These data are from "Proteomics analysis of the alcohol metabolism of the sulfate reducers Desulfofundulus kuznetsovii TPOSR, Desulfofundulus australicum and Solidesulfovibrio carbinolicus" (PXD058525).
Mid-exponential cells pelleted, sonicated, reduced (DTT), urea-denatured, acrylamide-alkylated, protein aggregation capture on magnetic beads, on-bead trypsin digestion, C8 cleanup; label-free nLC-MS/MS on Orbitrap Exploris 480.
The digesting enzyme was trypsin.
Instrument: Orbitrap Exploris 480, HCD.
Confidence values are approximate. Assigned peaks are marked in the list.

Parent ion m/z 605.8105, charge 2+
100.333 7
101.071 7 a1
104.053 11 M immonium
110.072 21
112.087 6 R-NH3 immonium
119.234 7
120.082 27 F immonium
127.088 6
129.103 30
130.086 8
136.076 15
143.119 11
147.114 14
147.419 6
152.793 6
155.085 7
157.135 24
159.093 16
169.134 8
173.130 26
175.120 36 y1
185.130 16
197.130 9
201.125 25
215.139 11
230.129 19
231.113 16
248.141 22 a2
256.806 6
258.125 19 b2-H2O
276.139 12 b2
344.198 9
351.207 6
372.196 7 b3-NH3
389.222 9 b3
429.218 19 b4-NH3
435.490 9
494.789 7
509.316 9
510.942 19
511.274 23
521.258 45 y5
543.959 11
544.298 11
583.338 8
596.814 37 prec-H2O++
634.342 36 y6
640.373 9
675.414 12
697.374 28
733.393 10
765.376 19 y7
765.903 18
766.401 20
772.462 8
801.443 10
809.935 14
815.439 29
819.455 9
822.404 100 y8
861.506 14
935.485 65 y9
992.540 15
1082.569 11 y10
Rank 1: QFIGMIMSGAR (confident)
Calculated monoisotopic mass: 1209.5998 Da
Matched intensity: 44%
Bond coverage: 7 of 10
Protein match: L-lactate oxidase (SAMN02745218_00301, A0A1M4TH22)